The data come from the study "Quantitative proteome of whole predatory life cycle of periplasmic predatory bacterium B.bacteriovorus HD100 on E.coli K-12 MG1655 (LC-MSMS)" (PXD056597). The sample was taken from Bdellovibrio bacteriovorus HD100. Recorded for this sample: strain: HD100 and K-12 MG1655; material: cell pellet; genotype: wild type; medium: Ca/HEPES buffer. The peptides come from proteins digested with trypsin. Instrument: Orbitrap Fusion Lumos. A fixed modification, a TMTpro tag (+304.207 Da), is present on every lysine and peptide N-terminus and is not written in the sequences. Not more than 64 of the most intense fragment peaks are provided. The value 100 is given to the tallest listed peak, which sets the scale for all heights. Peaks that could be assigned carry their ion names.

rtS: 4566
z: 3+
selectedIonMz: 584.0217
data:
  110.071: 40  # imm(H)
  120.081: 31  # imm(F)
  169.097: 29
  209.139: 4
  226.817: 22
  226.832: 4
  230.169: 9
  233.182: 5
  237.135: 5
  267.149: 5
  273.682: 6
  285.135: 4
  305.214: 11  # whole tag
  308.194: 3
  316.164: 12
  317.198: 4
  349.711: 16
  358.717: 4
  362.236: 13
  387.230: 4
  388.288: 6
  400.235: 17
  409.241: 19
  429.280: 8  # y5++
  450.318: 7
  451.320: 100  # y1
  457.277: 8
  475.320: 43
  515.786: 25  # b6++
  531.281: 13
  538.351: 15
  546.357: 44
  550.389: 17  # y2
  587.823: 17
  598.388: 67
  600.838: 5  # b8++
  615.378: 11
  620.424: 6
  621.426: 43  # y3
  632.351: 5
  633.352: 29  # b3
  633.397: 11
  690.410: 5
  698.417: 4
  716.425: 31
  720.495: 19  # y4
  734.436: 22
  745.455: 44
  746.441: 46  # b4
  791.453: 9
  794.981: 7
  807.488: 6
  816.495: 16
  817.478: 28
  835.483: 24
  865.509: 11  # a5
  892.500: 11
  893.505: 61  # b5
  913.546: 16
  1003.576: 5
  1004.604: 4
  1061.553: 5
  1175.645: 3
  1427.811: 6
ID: VNDLFHVAVK
Confidence in the match: 99%
Not ruled out: none close
PTMs: only the fixed ones | Theoretical neutral mass: 1749.0434 Da | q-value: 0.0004 | Organism: Bdellovibrio bacteriovorus | Precursor neutral mass: 1749.043 Da | Order taken from the database: V1-D3